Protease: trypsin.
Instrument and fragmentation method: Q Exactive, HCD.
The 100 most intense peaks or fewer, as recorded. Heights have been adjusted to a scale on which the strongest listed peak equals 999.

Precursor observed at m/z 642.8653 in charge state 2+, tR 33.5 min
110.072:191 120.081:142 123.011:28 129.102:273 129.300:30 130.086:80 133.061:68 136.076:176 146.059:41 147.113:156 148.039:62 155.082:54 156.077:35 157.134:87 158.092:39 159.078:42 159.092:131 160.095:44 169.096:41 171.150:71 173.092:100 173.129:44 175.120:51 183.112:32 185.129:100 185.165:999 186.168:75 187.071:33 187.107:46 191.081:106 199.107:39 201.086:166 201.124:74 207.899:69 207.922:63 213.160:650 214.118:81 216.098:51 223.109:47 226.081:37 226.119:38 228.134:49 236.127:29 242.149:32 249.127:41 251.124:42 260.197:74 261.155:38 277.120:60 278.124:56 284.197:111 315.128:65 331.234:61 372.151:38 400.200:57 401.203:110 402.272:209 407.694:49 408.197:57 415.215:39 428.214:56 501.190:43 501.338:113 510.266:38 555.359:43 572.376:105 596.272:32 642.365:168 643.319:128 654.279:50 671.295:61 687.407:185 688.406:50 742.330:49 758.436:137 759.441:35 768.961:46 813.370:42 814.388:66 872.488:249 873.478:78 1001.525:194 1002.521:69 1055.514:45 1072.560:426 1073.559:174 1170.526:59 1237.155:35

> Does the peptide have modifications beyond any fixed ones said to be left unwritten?
None to report.

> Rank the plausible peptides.
VLAENADAVAALK
Confidence: 99%

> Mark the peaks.
- 129.102: y_1-H2O
- 130.086: y_1-NH3
- 147.113: y_1
- 157.134: LA-CO internal
- 159.078: AD-CO internal
- 173.092: AE-CO internal
- 185.129: LA internal
- 185.165: a_2
- 186.168: a_2 isotope
- 187.071: AD internal
- 201.086: AE internal
- 213.160: b_2
- 242.149: AVA internal
- 260.197: y_2
- 284.197: b_3
- 315.128: AEN internal
- 331.234: y_3
- 372.151: NADA internal
- 402.272: y_4
- 428.214: LAEN internal
- 501.338: y_5
- 572.376: y_6
- 687.407: y_7
- 688.406: y_7 isotope
- 758.436: y_8
- 759.441: y_8 isotope
- 872.488: y_9
- 1001.525: y_10
- 1002.521: y_10 isotope
- 1072.560: y_11
- 1073.559: y_11 isotope